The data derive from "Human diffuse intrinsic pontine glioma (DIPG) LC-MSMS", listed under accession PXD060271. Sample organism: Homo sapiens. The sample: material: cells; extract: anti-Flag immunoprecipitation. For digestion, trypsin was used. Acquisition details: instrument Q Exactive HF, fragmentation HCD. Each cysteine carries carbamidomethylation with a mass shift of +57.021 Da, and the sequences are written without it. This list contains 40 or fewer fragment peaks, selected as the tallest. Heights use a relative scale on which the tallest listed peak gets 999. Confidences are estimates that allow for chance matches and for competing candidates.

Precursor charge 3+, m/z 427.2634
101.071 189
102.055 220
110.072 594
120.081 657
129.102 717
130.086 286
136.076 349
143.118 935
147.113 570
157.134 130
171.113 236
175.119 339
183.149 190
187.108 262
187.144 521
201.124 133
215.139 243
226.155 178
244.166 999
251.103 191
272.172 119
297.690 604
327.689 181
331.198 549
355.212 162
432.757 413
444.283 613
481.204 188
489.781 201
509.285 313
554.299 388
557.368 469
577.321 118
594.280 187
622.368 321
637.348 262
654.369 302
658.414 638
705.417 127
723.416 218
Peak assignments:
244.166  y2
129.102  y1-H2O
658.414  y6
444.283  y4
110.072  Imm-H
147.113  y1
331.198  y3
557.368  y5
622.368  b6
509.285  b5
130.086  y1-NH3
723.416  b7
226.155  y2-H2O
Best candidate: KHVSGITLLSPK
Estimated confidence: 99%
Mods: none | Mass error: +1.9 ppm | Intensity explained: 45% | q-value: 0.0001 | Protein match: Cilia- and flagella-associated protein 97 (CFAP97, Q9P2B7) | Protein positions: 209-220